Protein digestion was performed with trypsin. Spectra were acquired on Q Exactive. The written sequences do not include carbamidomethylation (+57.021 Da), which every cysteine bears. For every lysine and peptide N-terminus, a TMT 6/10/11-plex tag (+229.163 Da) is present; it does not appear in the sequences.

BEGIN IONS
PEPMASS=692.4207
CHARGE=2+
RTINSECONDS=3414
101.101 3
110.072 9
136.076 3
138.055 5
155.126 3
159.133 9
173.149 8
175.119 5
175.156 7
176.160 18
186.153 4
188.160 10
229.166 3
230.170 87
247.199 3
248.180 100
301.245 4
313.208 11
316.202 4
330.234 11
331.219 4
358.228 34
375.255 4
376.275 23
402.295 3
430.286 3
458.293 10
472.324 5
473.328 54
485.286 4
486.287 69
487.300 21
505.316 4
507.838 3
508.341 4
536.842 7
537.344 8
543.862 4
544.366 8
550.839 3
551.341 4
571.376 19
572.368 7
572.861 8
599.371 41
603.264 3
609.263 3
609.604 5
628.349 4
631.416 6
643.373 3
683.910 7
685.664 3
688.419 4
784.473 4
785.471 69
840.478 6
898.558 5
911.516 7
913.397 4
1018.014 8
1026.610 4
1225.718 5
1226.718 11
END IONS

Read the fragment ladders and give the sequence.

The 2+ precursor at m/z 692.4207 corresponds to a neutral mass of 1382.827 Da.

y ions: C-terminus first, starting mass water plus a proton (19.018):
y1 376.275: +357.257 = K(+229.16)
y2 473.328: +97.053 = P
y3 544.366: +71.038 = A
y5 688.419: +144.053 = a gap consistent with G + S
y6 785.471: +97.052 = P
y7 898.558: +113.087 = L/I
y8 1026.610: +128.052 = Q
From: last y ion; to: whole peptide (MH+); difference: 357.22 = Q with the terminal +229.16

b series, reading in from the N-terminus, initial value a proton (1.007):
b1 358.228: +357.221 = Q with the terminal +229.16
b2 486.287: +128.059 = Q
b3 599.371: +113.084 = L/I
b? 840.478: +241.107 = an unresolved gap
b? 911.516: +71.038 = A
Mass difference, last b ion to MH+ minus H2O: 454.31 = a gap consistent with K(+229.16) + P

Together the steps give QQLP[144.053]APK, with each open stretch written as its mass. L stands for leucine or isoleucine, which have the same mass.

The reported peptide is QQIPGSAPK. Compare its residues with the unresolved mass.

The gap of 144.053 is GS, calculated 144.053.
Peptide mass: 1382.829 Da (calculated).

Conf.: firm
Ion assignments: 376.28 y(1), 473.33 y(2), 544.37 y(3), 316.20 y(4) 2+, 688.42 y(5), 785.47 y(6), 898.56 y(7), 1026.61 y(8), 358.23 b(1), 486.29 b(2), 599.37 b(3), 840.48 b(6), 911.52 b(7), 330.23 a(1), 458.29 a(2), 571.38 a(3), 683.91 precursor-NH3 2+, 230.17 tag ion